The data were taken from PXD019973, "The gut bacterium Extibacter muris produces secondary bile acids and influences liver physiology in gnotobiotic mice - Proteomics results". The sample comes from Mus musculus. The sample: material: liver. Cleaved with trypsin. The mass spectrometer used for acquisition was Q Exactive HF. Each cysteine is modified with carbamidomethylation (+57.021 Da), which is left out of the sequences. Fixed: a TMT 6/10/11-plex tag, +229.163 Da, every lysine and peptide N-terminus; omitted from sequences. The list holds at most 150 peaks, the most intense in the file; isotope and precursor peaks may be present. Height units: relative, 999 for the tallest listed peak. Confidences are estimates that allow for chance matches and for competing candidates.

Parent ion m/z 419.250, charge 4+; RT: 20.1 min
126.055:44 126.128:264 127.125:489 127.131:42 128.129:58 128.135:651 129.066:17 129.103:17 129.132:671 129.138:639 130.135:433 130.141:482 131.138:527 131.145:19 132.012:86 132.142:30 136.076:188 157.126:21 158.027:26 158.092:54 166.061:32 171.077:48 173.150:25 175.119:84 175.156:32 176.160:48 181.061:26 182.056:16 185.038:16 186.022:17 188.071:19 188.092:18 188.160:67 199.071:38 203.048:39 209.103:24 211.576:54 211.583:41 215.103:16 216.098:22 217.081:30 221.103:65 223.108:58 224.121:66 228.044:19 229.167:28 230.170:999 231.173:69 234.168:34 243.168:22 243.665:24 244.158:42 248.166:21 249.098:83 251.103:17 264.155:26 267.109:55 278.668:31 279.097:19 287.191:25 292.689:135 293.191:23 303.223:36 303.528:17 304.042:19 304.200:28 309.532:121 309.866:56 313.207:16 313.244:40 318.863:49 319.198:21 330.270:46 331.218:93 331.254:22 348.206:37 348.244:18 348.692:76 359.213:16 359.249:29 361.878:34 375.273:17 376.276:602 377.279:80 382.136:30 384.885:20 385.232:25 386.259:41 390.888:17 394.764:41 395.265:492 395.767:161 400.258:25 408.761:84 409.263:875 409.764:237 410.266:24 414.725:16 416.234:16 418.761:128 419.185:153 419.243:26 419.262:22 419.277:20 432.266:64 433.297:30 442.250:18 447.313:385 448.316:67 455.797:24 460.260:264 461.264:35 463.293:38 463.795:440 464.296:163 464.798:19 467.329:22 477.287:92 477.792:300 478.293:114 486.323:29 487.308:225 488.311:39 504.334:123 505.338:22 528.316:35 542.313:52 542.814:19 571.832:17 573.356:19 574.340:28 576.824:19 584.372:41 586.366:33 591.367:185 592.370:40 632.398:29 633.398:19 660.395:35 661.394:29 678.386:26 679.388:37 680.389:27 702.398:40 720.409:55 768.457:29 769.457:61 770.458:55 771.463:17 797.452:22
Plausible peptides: {"TEKHESQK": "99%"}
Mods: only the fixed ones
Formula: C64[13C]12H127N16[15N]3O22
Theoretical neutral mass: 1672.9717 Da
Share of listed intensity explained: 63%
Cleavages seen: 7 of 7
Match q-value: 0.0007
Protein match: Src substrate cortactin (Cttn, Q60598)
Measured neutral mass: 1672.971 Da
Matched peaks: reporter 126.128, reporter 127.125, reporter 127.131, reporter 128.129, reporter 128.135, reporter 129.132, reporter 129.138, reporter 130.135, reporter 130.141, reporter 131.138, reporter 131.145, reporter isotope 132.142, whole tag 230.170, whole tag isotope 231.173, y2-NH3^2+ 244.158, a1 303.223, b4^3+ 318.863, b4^3+ isotope 319.198, b1 331.218, y1-NH3 359.249, b5^3+ 361.878, y1 376.276, y1 isotope 377.279, b6^3+ 390.888, b3-H2O^2+ 400.258, b3^2+ 409.263, b3^2+ isotope 409.764, b3^2+ 2nd isotope 410.266, a2 432.266, b2-H2O 442.250, b2 460.260, b2 isotope 461.264, b4^2+ 477.792, b4^2+ isotope 478.293, y2-H2O 486.323, y2-NH3 487.308, y2-NH3 isotope 488.311, y2 504.334, y2 isotope 505.338, b5^2+ 542.313, b5^2+ isotope 542.814, y3-H2O 573.356, y3-NH3 574.340, b6-H2O^2+ 576.824, y3 591.367, y3 isotope 592.370, y4-H2O 702.398, y4 720.409